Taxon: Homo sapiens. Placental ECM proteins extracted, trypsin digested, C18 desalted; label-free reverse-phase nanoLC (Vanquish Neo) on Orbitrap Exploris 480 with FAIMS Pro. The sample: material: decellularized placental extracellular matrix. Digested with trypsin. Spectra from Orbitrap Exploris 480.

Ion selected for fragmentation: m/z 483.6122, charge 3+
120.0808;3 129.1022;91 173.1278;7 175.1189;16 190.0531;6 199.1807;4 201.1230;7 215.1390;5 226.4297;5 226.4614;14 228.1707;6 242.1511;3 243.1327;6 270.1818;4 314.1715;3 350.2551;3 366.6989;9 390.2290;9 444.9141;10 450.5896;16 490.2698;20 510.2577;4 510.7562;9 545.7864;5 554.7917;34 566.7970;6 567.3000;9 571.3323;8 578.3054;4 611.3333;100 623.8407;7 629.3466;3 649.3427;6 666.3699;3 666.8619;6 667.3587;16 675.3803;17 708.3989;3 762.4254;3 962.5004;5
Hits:
  VKLEAEIATYRR - 0.99
Formula: C64H109N19O19
Monoisotopic mass: 1447.8147 Da
Intensity explained: 54%
Source protein: Keratin, type I cytoskeletal 18 (KRT18, P05783)
Position in protein: 371-382
Measured neutral mass: 1447.815 Da
Stretches of unproven order: A5-E6, A8-R11
Peak annotations:
175.1189  y_1
666.3699  y_5
390.2290  y_6(2+)
490.2698  y_8(2+)
554.7917  y_9(2+)
611.3333  y_10(2+)
675.3803  y_11(2+)
450.5896  y_11(3+)
228.1707  b_2
578.3054  y_4-NH3
649.3427  y_5-NH3
762.4254  y_6-NH3
962.5004  y_8-NH3
545.7864  y_9-H2O(2+)
666.8619  y_11-NH3(2+)
629.3466  b_11-NH3(2+)
215.1390  int(LE-CO)
243.1327  int(LE)
314.1715  int(LEA)